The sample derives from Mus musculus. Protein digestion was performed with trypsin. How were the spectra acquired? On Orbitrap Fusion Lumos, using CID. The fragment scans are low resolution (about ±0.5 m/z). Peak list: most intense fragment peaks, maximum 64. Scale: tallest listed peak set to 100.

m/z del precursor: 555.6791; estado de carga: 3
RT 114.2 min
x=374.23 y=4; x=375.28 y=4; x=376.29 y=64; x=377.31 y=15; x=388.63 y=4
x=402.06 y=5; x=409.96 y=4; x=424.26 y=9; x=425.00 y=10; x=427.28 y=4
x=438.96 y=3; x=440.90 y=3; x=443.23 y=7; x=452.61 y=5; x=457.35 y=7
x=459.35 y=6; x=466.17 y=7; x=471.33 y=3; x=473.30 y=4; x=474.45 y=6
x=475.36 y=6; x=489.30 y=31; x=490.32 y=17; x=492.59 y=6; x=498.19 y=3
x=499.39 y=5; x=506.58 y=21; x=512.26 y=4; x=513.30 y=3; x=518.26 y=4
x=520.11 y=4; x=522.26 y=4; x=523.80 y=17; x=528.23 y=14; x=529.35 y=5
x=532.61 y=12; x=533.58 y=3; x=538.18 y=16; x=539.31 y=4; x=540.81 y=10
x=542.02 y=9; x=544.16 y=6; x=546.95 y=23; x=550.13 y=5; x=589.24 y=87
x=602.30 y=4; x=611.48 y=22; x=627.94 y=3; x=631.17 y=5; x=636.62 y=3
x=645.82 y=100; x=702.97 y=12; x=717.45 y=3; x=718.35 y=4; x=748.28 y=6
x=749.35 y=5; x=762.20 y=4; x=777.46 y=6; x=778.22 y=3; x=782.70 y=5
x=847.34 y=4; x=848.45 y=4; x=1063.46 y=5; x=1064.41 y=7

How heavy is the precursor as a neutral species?
The expression (m/z − 1.00728) × 3 evaluates to 1664.015 Da.

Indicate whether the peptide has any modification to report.
Yes; a TMT 6/10/11-plex tag on the N-terminus and a TMT 6/10/11-plex tag on K10.

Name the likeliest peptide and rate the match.
1. (tmt)-YEIIVTDLLK(tmt) (confidence 0.99)

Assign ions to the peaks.
y1 376.29; y1 isotope 377.31; b5²⁺ 424.26; y6²⁺ 459.35; y2 489.30; b2 522.26; b7²⁺ 532.61; b8²⁺ 589.24; y3 602.30; b9²⁺ 645.82; y4 717.45; b4 748.28; b5 847.34; b7 1063.46

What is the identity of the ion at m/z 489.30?
The peak at m/z 489.30 is y2: the last 2 residues (LK), charge 1+.

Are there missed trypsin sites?
None were missed.